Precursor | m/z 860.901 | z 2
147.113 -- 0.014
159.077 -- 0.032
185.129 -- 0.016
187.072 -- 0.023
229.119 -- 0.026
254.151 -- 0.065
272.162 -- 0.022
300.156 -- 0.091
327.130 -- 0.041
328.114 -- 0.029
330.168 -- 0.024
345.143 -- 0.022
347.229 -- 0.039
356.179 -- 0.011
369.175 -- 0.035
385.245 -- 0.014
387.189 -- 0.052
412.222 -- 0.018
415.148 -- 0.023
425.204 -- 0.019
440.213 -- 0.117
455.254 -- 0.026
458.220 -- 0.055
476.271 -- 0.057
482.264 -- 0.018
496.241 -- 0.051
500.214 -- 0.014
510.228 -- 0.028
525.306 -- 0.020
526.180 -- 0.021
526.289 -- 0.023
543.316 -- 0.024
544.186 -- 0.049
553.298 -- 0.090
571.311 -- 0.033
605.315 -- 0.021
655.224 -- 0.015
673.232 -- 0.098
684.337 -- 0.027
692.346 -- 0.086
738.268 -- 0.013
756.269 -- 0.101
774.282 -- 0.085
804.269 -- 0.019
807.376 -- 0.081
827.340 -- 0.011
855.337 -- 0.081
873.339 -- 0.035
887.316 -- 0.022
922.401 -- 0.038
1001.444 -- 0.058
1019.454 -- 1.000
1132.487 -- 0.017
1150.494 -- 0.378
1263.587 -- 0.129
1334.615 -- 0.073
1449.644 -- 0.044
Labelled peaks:
| m/z | ion |
|---|---|
| 147.113 | y1 |
| 159.077 | b2 |
| 185.129 | internal AL |
| 187.072 | internal DA |
| 229.119 | internal LD |
| 254.151 | b3-H2O |
| 272.162 | b3 |
| 300.156 | internal LDA |
| 328.114 | internal PDD |
| 330.168 | internal TLD |
| 347.229 | y3 |
| 369.175 | b4-H2O |
| 387.189 | b4 |
| 415.148 | internal PDDS |
| 440.213 | b5-H2O |
| 458.220 | b5 |
| 476.271 | y4 |
| 510.228 | y9^2 |
| 543.316 | a6 |
| 544.186 | internal PDDSE |
| 553.298 | b6-H2O |
| 571.311 | b6 |
| 605.315 | y5 |
| 673.232 | internal PDDSEE |
| 684.337 | b7-H2O |
| 692.346 | y6 |
| 807.376 | y7 |
| 922.401 | y8 |
| 1001.444 | y9-H2O |
| 1019.454 | y9 |
| 1132.487 | y10-H2O |
| 1150.494 | y10 |
| 1263.587 | y11 |
| 1334.615 | y12 |
| 1449.644 | y13 |
Peptide call: GTLDALMPDDSEETVK
Reliability: almost certain, 99%
Close rivals: -
Chemical formula: C71H117N17O30S
Monoisotopic mass: 1719.7873 Da
Explained intensity: 81%
Residues the ladder does not order: G1-T2, T14-V15

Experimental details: The study's record names Spodoptera frugiperda and Trichoplusia ni. Experimental condition: strain: High Five; material: cells; extract: tryptic peptides, high pH reversed-phase prefractionated; method: MaxQuant Andromeda peak list, HCD FTMS. Protease: trypsin. Multiply charged fragments may be listed at their singly charged m/z, since the data were charge-deconvoluted.